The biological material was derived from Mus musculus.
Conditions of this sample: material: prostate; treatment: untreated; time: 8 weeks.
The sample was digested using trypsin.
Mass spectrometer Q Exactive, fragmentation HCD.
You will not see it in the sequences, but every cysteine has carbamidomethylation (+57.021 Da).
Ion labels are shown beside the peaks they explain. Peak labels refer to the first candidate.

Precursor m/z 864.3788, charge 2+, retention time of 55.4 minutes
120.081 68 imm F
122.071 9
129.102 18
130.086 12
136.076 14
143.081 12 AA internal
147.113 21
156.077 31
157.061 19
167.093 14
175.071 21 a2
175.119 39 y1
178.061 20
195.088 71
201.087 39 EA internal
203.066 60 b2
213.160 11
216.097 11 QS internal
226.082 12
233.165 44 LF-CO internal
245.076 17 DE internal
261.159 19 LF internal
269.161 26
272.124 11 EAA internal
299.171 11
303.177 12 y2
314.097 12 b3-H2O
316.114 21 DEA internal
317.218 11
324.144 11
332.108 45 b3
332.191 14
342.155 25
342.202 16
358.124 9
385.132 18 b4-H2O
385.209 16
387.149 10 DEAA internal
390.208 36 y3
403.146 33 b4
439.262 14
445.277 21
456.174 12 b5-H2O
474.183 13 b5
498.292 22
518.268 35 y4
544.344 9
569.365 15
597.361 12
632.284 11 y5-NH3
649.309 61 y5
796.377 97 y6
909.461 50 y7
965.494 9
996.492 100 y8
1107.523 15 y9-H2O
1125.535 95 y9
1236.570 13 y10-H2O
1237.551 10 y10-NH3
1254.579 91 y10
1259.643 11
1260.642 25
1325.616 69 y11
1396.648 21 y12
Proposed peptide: SDEAAEESLFMQSQR [99%]
Modifications: none; Elemental formula: C70H110N20O29S; Precursor mass error: -2.2 ppm; Intensity explained: 70%; Bonds covered: 13 of 14; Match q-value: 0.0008; Neutral mass: 1726.743 Da; Peptide ends: one end was not made by the enzyme